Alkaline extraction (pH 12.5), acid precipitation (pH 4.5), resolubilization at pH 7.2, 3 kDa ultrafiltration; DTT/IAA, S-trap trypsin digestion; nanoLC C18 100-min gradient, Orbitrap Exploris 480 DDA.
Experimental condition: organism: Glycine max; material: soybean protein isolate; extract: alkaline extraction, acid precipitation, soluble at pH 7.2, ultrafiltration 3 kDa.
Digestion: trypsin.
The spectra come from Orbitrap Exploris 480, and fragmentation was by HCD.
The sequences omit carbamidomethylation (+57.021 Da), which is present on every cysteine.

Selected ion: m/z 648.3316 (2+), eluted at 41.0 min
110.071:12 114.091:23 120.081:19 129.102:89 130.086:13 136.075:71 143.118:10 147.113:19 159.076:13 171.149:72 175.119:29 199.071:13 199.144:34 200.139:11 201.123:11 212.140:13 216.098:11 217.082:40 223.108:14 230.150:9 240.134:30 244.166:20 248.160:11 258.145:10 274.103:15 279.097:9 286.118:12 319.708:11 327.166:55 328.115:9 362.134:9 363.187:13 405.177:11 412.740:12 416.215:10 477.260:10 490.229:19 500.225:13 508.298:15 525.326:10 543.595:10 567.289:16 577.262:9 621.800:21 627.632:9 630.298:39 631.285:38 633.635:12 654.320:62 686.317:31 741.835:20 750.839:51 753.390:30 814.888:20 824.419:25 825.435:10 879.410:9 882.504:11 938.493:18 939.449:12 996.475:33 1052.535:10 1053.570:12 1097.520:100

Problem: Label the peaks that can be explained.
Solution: y1 = 175.119; y5 = 567.289; y6 = 654.320; y7 = 753.390; y8 = 824.419; y9 = 939.449; y10 = 996.475; y11 = 1097.520; b2 = 199.144; y10-NH3++ = 490.229; a2 = 171.149; int. VTG-H2O = 240.134; int. VTG = 258.145; int. TGD = 274.103; imm(F) = 120.081

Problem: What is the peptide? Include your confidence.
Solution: {"VVTGDAVSSFSAR": "99%"}

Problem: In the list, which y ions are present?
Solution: y1, y5, y6, y7, y8, y9, y10 and y11.

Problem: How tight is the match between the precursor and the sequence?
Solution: Theory gives m/z 648.3331; the error is then -2.4 ppm.